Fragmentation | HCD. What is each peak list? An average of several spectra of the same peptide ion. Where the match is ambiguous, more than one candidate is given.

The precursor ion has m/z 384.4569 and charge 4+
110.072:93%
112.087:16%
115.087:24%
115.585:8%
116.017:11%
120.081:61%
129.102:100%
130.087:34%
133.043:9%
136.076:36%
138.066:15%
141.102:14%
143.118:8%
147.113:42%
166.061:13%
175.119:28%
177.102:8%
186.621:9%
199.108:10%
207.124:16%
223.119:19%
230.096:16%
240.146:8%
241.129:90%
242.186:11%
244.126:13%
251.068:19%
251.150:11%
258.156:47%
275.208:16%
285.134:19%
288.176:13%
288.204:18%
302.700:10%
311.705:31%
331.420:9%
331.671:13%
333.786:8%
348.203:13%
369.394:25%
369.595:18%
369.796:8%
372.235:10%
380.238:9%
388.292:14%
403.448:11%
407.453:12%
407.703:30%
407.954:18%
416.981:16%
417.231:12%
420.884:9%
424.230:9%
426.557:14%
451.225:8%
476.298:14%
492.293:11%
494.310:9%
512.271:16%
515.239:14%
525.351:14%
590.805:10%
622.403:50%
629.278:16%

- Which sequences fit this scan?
  - TRPC[Carbamidomethyl]NFHPHLKK | 0.99

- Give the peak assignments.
  y1-H2O 129.102
imm(H) 110.072
b2-NH3 241.129
imm(F) 120.081
y5 622.403
b2 258.156
y1 147.113
y1-NH3 130.087
y5^2 311.705
int(FH) 285.134
b5 629.278
imm(R-NH3) 112.087
y2 275.208
prec^3 512.271
y3 388.292
b4 515.239
y4 525.351
int(PHLK) 476.298
y10^3 426.557
int(PHL) 348.203
int(LK) 242.186
int(HL) 251.150
y9^2 590.805
y6^2 380.238
imm(C(cam)) 133.043
b2-H2O 240.146

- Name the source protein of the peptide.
  Molybdenum cofactor biosynthesis protein B (moaB, P0AEZ9), residues 159 to 170.

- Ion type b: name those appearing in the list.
  b2, b4 and b5.